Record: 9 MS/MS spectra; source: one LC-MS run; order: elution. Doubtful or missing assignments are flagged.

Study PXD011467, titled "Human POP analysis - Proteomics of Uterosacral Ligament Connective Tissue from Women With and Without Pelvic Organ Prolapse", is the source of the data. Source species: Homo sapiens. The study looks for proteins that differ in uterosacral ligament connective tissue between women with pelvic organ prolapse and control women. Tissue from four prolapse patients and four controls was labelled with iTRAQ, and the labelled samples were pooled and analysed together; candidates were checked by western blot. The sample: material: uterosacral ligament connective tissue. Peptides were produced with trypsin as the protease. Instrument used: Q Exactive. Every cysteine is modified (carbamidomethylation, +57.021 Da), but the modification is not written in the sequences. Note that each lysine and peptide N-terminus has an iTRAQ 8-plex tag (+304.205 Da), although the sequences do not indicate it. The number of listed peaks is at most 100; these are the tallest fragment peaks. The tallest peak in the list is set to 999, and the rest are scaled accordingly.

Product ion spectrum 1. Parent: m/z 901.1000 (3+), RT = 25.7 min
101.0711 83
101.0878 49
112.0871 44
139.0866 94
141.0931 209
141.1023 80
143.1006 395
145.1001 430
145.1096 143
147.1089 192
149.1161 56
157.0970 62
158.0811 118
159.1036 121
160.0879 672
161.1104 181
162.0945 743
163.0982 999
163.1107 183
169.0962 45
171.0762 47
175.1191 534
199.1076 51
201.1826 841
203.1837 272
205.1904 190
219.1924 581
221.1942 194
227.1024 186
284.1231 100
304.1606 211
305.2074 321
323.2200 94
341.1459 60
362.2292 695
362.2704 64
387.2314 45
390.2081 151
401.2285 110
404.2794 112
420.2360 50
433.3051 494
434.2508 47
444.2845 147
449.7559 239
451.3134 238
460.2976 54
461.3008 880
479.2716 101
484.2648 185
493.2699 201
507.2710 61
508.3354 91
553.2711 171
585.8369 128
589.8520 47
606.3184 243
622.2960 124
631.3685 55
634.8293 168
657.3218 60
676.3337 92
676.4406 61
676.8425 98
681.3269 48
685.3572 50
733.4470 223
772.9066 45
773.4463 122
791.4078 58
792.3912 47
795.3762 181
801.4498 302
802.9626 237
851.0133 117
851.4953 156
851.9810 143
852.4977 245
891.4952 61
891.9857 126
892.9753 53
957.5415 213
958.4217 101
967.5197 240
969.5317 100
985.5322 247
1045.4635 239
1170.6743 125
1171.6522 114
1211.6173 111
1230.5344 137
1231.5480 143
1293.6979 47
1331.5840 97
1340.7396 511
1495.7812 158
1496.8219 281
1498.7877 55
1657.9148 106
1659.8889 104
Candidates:
#1 RPGGEPSPEGTTGQSYNQYSQR via the M+1 peak, high
Calculated mass: 2699.2842 Da
Intensity explained: 24%
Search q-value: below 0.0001
Protein match: Fibronectin (FN1, P02751)
Location: 2426-2447
Stretches of unproven order: R1-E5, P8-E9, G13-Q14, S20-Q21
Peak annotations: 101.0711 -> Imm-Q; 112.0871 -> Imm-R-NH3; 175.1191 -> y1; 284.1231 -> int(GEP); 341.1459 -> int(PGGE); 390.2081 -> y3; 401.2285 -> b5 2+; 449.7559 -> b6 2+; 484.2648 -> b7-H2O 2+; 493.2699 -> b7 2+; 553.2711 -> y4; 606.3184 -> b9 2+; 634.8293 -> b10 2+; 676.8425 -> b11-NH3 2+; 681.3269 -> y5; 685.3572 -> b11 2+; 795.3762 -> y6; 801.4498 -> b5; 957.5415 -> a7; 958.4217 -> y7; 967.5197 -> b7-H2O; 985.5322 -> b7; 1045.4635 -> y8; 1211.6173 -> b9; 1230.5344 -> y10; 1231.5480 -> y10 M+1; 1331.5840 -> y11

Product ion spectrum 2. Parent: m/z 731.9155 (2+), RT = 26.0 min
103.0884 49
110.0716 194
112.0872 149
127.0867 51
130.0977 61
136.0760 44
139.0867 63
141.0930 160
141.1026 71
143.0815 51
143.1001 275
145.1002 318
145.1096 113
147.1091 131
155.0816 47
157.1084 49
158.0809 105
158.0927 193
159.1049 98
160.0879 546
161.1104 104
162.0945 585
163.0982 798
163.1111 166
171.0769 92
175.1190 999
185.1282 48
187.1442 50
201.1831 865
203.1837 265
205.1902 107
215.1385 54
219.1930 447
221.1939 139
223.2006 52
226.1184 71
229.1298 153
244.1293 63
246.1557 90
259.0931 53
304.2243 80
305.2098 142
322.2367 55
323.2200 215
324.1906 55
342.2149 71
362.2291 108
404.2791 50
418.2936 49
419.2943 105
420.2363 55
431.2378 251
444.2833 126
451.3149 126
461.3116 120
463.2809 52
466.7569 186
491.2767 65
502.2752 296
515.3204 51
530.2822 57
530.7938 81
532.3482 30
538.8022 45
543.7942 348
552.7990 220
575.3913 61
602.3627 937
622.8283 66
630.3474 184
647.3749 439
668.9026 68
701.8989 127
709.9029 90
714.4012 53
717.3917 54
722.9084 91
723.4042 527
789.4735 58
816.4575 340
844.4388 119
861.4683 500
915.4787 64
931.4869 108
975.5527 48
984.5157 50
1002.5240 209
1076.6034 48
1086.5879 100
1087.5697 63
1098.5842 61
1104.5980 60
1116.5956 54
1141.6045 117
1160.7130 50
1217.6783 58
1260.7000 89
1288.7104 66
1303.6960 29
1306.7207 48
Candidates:
#1 RADVDAATLAR, high
Calculated mass: 1461.8206 Da
Intensity explained: 48%
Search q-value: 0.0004
Protein match: Desmin (DES, P17661)
Location: 212-222
Stretches of unproven order: none
Peak annotations: 112.0872 -> Imm-R-NH3; 143.0815 -> int(AA); 157.1084 -> y1-H2O; 158.0927 -> y1-NH3; 175.1190 -> y1; 185.1282 -> int(LA); 187.1442 -> int(TL-CO); 215.1385 -> int(TL); 226.1184 -> int(AAT-H2O); 229.1298 -> y2-NH3; 244.1293 -> int(AAT); 246.1557 -> y2; 305.2098 -> whole tag; 342.2149 -> y3-NH3; 431.2378 -> b5 2+; 461.3116 -> b1; 466.7569 -> b6 2+; 502.2752 -> b7 2+; 515.3204 -> b2-NH3; 532.3482 -> b2; 543.7942 -> b8-H2O 2+; 552.7990 -> b8 2+; 602.3627 -> y6; 630.3474 -> b3-NH3; 647.3749 -> b3; 717.3917 -> y7; 722.9084 -> p-H2O 2+; 723.4042 -> p-NH3 2+; 816.4575 -> y8; 844.4388 -> b5-NH3; 861.4683 -> b5; 915.4787 -> b6-NH3; 931.4869 -> y9; 984.5157 -> y10-H2O; 1002.5240 -> y10; 1076.6034 -> a8; 1086.5879 -> b8-H2O; 1087.5697 -> b8-NH3; 1104.5980 -> b8; 1217.6783 -> b9; 1288.7104 -> b10

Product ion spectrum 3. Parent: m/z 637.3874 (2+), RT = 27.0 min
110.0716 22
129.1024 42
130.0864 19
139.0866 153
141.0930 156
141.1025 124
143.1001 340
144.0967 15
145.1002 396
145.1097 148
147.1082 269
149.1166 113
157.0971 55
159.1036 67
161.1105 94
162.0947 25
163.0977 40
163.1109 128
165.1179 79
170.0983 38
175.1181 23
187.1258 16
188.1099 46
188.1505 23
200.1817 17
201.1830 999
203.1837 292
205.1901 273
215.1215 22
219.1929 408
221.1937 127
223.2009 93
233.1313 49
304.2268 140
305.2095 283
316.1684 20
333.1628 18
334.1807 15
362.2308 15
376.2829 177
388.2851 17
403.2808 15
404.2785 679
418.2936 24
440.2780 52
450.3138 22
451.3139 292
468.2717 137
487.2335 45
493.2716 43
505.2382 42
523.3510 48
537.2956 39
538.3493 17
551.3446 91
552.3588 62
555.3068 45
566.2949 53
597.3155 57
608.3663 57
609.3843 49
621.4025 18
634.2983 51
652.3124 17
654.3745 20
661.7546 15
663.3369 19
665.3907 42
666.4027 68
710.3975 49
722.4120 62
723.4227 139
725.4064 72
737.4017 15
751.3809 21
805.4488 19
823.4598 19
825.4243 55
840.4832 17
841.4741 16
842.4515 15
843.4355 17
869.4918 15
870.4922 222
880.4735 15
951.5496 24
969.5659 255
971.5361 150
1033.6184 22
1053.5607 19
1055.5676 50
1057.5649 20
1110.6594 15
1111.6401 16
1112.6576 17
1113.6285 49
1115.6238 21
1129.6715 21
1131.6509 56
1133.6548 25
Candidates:
#1 VFGGGTK, high
Calculated mass: 1272.7651 Da
Intensity explained: 26%
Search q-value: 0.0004
Stretches of unproven order: none
Peak annotations: 305.2095 -> whole tag; 376.2829 -> a1; 404.2785 -> b1; 451.3139 -> y1; 523.3510 -> a2; 551.3446 -> b2; 552.3588 -> y2; 608.3663 -> b3; 609.3843 -> y3; 665.3907 -> b4; 666.4027 -> y4; 722.4120 -> b5; 723.4227 -> y5; 805.4488 -> b6-H2O; 823.4598 -> b6; 870.4922 -> y6

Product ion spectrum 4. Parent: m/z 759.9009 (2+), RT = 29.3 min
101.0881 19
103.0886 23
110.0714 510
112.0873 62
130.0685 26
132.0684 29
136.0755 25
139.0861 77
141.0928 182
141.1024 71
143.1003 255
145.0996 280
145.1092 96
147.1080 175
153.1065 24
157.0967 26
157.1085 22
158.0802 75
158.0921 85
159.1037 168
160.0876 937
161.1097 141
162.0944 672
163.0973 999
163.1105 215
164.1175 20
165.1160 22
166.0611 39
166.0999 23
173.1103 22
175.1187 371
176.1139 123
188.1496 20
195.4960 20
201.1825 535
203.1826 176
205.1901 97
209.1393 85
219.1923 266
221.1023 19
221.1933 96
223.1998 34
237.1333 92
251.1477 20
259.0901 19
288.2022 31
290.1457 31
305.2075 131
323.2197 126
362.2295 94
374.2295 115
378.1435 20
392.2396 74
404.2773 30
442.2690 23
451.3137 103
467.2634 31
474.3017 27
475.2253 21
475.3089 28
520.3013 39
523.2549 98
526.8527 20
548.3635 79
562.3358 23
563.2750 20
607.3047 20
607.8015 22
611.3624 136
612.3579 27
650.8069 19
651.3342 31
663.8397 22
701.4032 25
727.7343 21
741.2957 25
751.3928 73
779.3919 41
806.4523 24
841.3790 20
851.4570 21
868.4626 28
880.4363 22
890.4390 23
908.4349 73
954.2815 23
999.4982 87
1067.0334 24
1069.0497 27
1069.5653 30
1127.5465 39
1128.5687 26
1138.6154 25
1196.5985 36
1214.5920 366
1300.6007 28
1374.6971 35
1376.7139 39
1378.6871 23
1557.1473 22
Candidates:
#1 SQMQEHVSLR, high
Calculated mass: 1517.7927 Da
Intensity explained: 23%
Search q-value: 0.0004
Protein match: Collagen alpha-1(VI) chain (COL6A1, P12109)
Location: 668-677
Stretches of unproven order: V7-S8
Peak annotations: 110.0714 -> Imm-H; 112.0873 -> Imm-R-NH3; 157.1085 -> y1-H2O; 158.0921 -> y1-NH3; 175.1187 -> y1; 288.2022 -> y2; 392.2396 -> b1; 474.3017 -> y4; 520.3013 -> b2; 523.2549 -> b6 2+; 607.3047 -> b8-H2O 2+; 607.8015 -> b8-H2O 2+ M+1; 611.3624 -> y5; 651.3342 -> b3; 663.8397 -> b9-H2O 2+; 751.3928 -> p-NH3 2+; 779.3919 -> b4; 868.4626 -> y7; 890.4390 -> b5-H2O; 908.4349 -> b5; 999.4982 -> y8; 1127.5465 -> y9; 1214.5920 -> b8-NH3

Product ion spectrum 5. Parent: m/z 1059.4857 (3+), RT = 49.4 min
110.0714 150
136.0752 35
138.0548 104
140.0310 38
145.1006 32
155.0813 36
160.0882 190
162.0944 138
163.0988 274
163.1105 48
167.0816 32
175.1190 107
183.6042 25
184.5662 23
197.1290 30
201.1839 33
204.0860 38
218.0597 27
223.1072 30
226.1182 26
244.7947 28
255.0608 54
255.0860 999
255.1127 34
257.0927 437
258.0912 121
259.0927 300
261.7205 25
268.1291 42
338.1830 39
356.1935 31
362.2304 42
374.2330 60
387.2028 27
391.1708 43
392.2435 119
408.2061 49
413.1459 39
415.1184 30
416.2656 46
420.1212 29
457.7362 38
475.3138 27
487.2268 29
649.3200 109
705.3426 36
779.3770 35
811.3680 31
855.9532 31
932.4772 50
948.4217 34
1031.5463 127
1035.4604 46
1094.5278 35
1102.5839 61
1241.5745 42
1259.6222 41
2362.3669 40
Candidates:
#1 SPCPSVVAPVCGSDASTYSNECELQR via the M+2 peak, fairly high
Calculated mass: 3173.4371 Da
Intensity explained: 16%
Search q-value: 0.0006
Protein match: Agrin (AGRN, O00468)
Location: 200-225
Stretches of unproven order: P2-C3, P4-V6, P9-Y18, N20-E21, C22-E23, L24-Q25
Peak annotations: 136.0752 -> Imm-Y; 175.1190 -> y1; 392.2435 -> b1; 416.2656 -> y3; 649.3200 -> b3; 705.3426 -> y5; 932.4772 -> b6; 948.4217 -> y7; 1031.5463 -> b7; 1035.4604 -> y8; 1102.5839 -> b8

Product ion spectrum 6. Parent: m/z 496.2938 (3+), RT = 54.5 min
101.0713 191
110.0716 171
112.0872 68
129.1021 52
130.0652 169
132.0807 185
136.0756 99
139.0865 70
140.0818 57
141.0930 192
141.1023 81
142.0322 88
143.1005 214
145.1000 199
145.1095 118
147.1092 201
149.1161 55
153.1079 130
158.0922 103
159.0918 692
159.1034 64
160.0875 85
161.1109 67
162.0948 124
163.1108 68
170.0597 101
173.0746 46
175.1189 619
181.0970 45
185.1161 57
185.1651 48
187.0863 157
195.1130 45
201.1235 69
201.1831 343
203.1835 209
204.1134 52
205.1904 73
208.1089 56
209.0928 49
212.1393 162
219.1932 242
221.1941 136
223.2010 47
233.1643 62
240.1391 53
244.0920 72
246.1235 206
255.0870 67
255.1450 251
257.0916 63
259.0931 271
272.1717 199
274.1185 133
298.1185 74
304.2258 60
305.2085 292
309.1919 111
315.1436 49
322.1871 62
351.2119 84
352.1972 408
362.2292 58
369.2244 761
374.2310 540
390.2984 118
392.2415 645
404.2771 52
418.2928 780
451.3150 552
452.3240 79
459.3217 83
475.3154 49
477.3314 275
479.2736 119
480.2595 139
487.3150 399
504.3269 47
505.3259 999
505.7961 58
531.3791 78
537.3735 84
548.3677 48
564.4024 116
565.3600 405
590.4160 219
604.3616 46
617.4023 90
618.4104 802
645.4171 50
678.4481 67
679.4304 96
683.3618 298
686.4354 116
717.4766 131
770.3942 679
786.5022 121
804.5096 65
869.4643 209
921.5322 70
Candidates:
#1 SLLVSWQPPR, high
Calculated mass: 1485.8611 Da
Intensity explained: 49%
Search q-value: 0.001
Protein match: Fibronectin (FN1, P02751)
Location: 2009-2018
Stretches of unproven order: W6-Q7
Peak annotations: 101.0713 -> Imm-Q; 112.0872 -> Imm-R-NH3; 158.0922 -> y1-NH3; 159.0918 -> Imm-W; 175.1189 -> y1; 185.1161 -> y3 2+; 195.1130 -> int(PP); 246.1235 -> int(SW-CO); 255.1450 -> y2-NH3; 272.1717 -> y2; 274.1185 -> int(SW); 315.1436 -> int(WQ); 351.2119 -> y3-H2O; 352.1972 -> y3-NH3; 369.2244 -> y3; 392.2415 -> b1; 477.3314 -> a2; 479.2736 -> y4-H2O; 480.2595 -> y4-NH3; 487.3150 -> b2-H2O; 505.3259 -> b2; 590.4160 -> a3; 618.4104 -> b3; 683.3618 -> y5; 717.4766 -> b4; 770.3942 -> y6; 786.5022 -> b5-H2O; 804.5096 -> b5; 869.4643 -> y7

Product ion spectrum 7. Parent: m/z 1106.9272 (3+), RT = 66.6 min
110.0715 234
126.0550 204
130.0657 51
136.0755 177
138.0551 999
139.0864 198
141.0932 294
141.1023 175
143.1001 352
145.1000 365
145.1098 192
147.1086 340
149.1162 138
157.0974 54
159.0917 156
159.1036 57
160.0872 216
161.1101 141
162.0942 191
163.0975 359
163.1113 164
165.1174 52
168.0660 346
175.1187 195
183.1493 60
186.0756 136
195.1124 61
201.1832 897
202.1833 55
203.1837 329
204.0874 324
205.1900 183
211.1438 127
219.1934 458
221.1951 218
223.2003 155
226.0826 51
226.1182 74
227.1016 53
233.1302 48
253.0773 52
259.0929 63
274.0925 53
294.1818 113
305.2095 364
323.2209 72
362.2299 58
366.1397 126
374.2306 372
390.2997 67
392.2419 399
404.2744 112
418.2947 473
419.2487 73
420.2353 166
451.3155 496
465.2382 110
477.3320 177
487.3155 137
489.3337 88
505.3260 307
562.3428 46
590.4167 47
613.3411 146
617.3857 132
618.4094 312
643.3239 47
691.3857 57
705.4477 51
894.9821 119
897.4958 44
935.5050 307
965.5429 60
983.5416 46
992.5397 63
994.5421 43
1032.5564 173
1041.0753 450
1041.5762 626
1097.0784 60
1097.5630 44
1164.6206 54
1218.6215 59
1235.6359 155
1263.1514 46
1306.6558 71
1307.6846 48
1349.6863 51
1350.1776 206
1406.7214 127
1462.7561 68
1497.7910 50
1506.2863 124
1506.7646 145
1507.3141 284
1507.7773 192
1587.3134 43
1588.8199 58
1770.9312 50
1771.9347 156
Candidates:
#1 SLLSSAENEPPVPLVSN[Deamidated]WRPPQPINNR via the M+2 peak, medium
#2 SLLSSAENEPPVPLVSNWRPPQPINNR via the M+3 peak, very low
Protein match: Carbonic anhydrase 3 (CA3, P07451)
Location: 227-253
Peak annotations (best match): 159.0917 -> Imm-W; 175.1187 -> y1; 294.1818 -> int(PPV); 305.2095 -> whole tag; 392.2419 -> b1; 477.3320 -> a2; 487.3155 -> b2-H2O; 505.3260 -> b2; 590.4167 -> a3; 613.3411 -> y5; 618.4094 -> b3; 705.4477 -> b4; 894.9821 -> y15 2+; 935.5050 -> y8; 992.5397 -> b7; 1032.5564 -> y18-H2O 2+; 1041.5762 -> y18 2+; 1097.0784 -> y19-H2O 2+; 1097.5630 -> y19-NH3 2+; 1218.6215 -> b9-NH3; 1235.6359 -> b9; 1263.1514 -> y22 2+; 1306.6558 -> y23 2+; 1350.1776 -> y24 2+; 1406.7214 -> y25 2+; 1506.2863 -> b25-NH3 2+; 1770.9312 -> y15-H2O; 1771.9347 -> y15-NH3

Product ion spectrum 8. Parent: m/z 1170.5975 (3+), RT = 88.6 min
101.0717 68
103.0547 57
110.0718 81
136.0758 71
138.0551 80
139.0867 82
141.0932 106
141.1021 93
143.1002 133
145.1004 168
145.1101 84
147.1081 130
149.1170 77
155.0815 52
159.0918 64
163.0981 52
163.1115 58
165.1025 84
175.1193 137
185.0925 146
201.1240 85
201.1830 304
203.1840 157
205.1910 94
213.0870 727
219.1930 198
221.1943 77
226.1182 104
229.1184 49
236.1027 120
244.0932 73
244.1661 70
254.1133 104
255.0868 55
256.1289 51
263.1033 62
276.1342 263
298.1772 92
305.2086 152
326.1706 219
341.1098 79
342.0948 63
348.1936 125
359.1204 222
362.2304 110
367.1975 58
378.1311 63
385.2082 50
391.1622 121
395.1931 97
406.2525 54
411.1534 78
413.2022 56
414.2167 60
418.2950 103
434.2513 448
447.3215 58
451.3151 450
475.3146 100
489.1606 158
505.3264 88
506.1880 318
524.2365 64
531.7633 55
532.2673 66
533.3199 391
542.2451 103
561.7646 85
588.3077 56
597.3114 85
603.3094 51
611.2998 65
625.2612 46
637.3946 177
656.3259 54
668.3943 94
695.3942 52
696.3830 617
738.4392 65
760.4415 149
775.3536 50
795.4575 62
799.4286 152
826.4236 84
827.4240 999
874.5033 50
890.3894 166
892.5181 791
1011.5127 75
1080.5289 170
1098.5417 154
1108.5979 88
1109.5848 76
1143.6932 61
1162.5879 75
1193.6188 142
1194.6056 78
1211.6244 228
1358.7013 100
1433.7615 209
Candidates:
#1 EVYMPSSIFQDDFVIPDISEPGTWK via the M+1 peak, high
Calculated mass: 3507.7733 Da
Intensity explained: 62%
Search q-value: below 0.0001
Stretches of unproven order: P5-S6, Q10-I15, P16-I18, S19-E20
Peak annotations: 101.0717 -> Imm-Q; 136.0758 -> Imm-Y; 155.0815 -> int(PG); 159.0918 -> Imm-W; 185.0925 -> int(PS); 201.1240 -> int(SI); 213.0870 -> int(PD); 229.1184 -> int(DI); 244.0932 -> int(QD); 256.1289 -> int(PGT); 263.1033 -> int(DF); 276.1342 -> int(FQ); 305.2086 -> whole tag; 326.1706 -> int(IPD); 359.1204 -> int(QDD); 378.1311 -> int(DDF); 385.2082 -> int(PSSI); 391.1622 -> int(FQD); 406.2525 -> a1; 413.2022 -> int(PDIS); 434.2513 -> b1; 451.3151 -> y1; 505.3264 -> a2; 506.1880 -> int(FQDD); 533.3199 -> b2; 542.2451 -> int(PDISE); 637.3946 -> y2; 668.3943 -> a3; 696.3830 -> b3; 738.4392 -> y3; 795.4575 -> y4; 799.4286 -> a4; 827.4240 -> b4; 874.5033 -> y5-H2O; 892.5181 -> y5; 1011.5127 -> b6; 1080.5289 -> b7-H2O; 1098.5417 -> b7; 1108.5979 -> y7; 1193.6188 -> b8-H2O; 1211.6244 -> b8; 1358.7013 -> b9; 1433.7615 -> y10

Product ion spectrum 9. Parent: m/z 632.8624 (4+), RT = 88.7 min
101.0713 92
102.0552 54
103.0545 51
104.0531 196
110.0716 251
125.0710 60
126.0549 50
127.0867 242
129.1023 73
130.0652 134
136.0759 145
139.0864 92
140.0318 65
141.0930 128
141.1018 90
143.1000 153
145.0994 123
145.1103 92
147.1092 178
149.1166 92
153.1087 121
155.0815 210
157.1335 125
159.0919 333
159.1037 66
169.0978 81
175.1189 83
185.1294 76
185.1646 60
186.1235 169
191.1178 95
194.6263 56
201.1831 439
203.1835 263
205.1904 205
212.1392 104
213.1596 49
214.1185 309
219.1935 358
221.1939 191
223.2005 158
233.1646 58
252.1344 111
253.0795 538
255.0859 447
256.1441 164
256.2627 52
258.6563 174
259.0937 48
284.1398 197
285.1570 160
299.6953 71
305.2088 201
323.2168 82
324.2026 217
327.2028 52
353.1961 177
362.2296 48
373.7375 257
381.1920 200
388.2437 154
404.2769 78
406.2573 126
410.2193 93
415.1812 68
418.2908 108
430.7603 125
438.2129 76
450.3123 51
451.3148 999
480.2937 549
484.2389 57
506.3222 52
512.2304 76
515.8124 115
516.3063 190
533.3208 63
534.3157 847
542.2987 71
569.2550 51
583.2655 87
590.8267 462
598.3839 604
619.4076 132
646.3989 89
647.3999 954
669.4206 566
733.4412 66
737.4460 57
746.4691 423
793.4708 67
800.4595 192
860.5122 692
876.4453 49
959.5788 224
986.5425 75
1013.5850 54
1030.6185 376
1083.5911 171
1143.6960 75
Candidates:
#1 TQLVNVAIFGPPWMAFK via the M+1 peak, high
Calculated mass: 2526.4282 Da
Intensity explained: 57%
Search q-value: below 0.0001
Protein match: Cell surface glycoprotein MUC18 (MCAM, P43121)
Location: 420-436
Stretches of unproven order: F9-G10
Peak annotations: 101.0713 -> Imm-Q; 104.0531 -> Imm-M; 127.0867 -> int(GP-CO); 155.0815 -> int(GP); 157.1335 -> int(AI-CO); 159.0919 -> Imm-W; 185.1294 -> int(AI); 185.1646 -> int(LV-CO); 186.1235 -> int(VN-CO); 213.1596 -> int(LV); 214.1185 -> int(VN); 252.1344 -> int(GPP); 256.1441 -> int(PW-CO); 284.1398 -> int(PW); 285.1570 -> int(NVA); 299.6953 -> y2 2+; 305.2088 -> whole tag; 327.2028 -> int(LVN); 381.1920 -> int(PPW); 406.2573 -> b1; 415.1812 -> int(PWM); 438.2129 -> int(GPPW); 451.3148 -> y1; 506.3222 -> a2; 512.2304 -> int(PPWM); 516.3063 -> b2-H2O; 534.3157 -> b2; 542.2987 -> y6 2+; 583.2655 -> int(PPWMA); 590.8267 -> y7 2+; 598.3839 -> y2; 619.4076 -> a3; 647.3999 -> b3; 669.4206 -> y3; 746.4691 -> b4; 800.4595 -> y4; 860.5122 -> b5; 959.5788 -> b6; 986.5425 -> y5; 1013.5850 -> b7-NH3; 1030.6185 -> b7; 1083.5911 -> y6; 1143.6960 -> b8